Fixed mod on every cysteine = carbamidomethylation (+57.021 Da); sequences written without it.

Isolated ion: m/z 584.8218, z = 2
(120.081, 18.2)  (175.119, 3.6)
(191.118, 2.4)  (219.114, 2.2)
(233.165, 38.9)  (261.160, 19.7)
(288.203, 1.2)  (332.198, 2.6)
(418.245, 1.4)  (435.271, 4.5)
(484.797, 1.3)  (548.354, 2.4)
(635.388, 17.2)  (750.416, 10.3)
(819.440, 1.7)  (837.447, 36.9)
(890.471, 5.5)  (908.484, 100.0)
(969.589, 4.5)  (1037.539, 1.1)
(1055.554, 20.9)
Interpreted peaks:
mz,ion
175.119,y1
288.203,y2
435.271,y3
548.354,y4
635.388,y5
750.416,y6
837.447,y7
908.484,y8
1055.554,y9
261.160,b2
332.198,b3
418.245,y3-NH3
819.440,y7-H2O
890.471,y8-H2O
1037.539,y9-H2O
233.165,a2
191.118,internal FA-CO
219.114,internal FA
120.081,F immonium
Plausible peptides: {"LFASDSLFLR": "very strong"}
Mods: none
Error: +0.2 ppm
Matched intensity: 98%
Cleavages seen: 9 of 9
Order not fixed by the main ion series: none

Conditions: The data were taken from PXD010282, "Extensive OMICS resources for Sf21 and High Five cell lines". Species listed for the study: Spodoptera frugiperda and Trichoplusia ni. Conditions of this sample: strain: High Five; material: cells; extract: tryptic peptides, high pH reversed-phase prefractionated; method: MaxQuant Andromeda peak list, HCD FTMS. The protease here was trypsin. Note that fragments of known charge are reported as if singly charged.